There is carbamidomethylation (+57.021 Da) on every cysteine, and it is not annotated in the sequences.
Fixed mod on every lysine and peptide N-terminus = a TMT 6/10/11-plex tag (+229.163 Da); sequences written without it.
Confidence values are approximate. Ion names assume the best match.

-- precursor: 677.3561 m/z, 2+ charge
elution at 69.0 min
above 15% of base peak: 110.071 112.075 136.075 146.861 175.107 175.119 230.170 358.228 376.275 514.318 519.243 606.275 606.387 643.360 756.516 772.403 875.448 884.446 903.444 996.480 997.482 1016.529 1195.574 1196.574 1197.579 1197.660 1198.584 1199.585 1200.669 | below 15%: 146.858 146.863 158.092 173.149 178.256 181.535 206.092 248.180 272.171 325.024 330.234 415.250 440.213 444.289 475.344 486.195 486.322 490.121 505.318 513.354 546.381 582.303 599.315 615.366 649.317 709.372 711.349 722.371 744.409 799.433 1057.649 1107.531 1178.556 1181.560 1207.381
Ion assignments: 175.12 [y1 +R]; 582.30 [y4 +MLY]; 711.35 [y5 +E]; 996.48 [y8 +GVE]; 358.23 [b1 +Q]; 415.25 [b2 +G]; 514.32 [b3 +V]; 643.36 [b4 +E]; 772.40 [b5 +E]; 903.44 [b6 +M]; 1016.53 [b7 +L]; 158.09 [y1-NH3]; 330.23 [a1]; 486.32 [a3]; 615.37 [a4]; 744.41 [a5]; 875.45 [a6]; 136.08 [imm Y]; 230.17 [cleaved tag]; 997.48 [y8 iso1]
Shortlist:
1. QGVEEMLYR (very high)
Modifications: only the fixed ones
Calculated monoisotopic mass: 1352.6961 Da
Precursor mass error: +1.1 ppm
Backbone bonds with an ion: 8 of 8
Organism: Homo sapiens

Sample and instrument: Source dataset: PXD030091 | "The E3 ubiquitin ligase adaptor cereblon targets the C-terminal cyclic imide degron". Species in the dataset: Homo sapiens and Bos taurus. The study maps C-terminal cyclic imide post-translational modifications in proteins and tests whether the E3 ligase adaptor cereblon recognises them as degrons. Proteomes of tissues (red blood cells, bovine lens) and human cell lines were profiled by TMT-labelled quantitative proteomics to see how cereblon regulates these modifications globally. Cleavage enzyme: trypsin. Peptides were fragmented with HCD and the spectra were recorded on Orbitrap Fusion Lumos.